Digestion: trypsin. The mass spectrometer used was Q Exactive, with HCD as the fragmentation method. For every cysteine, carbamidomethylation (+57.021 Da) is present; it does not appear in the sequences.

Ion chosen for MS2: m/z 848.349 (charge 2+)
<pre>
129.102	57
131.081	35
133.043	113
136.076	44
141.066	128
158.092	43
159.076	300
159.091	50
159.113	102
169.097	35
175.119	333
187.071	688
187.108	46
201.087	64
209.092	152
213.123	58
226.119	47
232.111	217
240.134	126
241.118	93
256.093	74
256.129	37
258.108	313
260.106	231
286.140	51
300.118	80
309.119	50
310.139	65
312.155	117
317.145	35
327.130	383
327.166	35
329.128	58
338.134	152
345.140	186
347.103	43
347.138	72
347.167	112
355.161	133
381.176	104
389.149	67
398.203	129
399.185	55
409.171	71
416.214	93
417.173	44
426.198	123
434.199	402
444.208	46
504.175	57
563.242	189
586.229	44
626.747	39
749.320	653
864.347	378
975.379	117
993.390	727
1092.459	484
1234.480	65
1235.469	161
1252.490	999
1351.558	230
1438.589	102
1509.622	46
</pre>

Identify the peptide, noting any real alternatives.
GEASVCVEDWESGDR
Chance of being right: 0.99
Not ruled out: nothing close

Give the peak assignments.
175.12 -> y1 +R | 347.17 -> y3 +GD | 434.20 -> y4 +S | 563.24 -> y5 +E | 749.32 -> y6 +W | 864.35 -> y7 +D | 993.39 -> y8 +E | 1092.46 -> y9 +V | 1252.49 -> y10 +C | 626.75 -> y10^2 | 1351.56 -> y11 +V | 1438.59 -> y12 +S | 1509.62 -> y13 +A | 187.07 -> b2 +GE | 258.11 -> b3 +A | 345.14 -> b4 +S | 444.21 -> b5 +V | 158.09 -> y1-NH3 | 417.17 -> y4-NH3 | 975.38 -> y8-H2O | 1234.48 -> y10-H2O | 1235.47 -> y10-NH3 | 327.13 -> b4-H2O | 426.20 -> b5-H2O | 586.23 -> b6-H2O | 159.08 -> a2 | 317.15 -> a4 | 416.21 -> a5 | 159.11 -> int(SV-CO) | 169.10 -> int(SV-H2O) | 187.11 -> int(SV) | 201.09 -> int(EA) | 232.11 -> int(VC-CO) | 260.11 -> int(VC) | 329.13 -> int(SVC-H2O) | 347.14 -> int(SVC) | 389.15 -> int(CVE) | 504.18 -> int(CVED) | 133.04 -> imm C(cam) | 159.09 -> imm W

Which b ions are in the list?
b2, b3, b4 and b5.

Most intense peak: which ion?
The peak at m/z 1252.490 is y10: the last 10 residues (CVEDWESGDR), charge 1+.

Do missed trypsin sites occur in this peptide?
It has none.

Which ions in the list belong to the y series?
y1, y3, y4, y5, y6, y7, y8, y9, y10, y11, y12 and y13.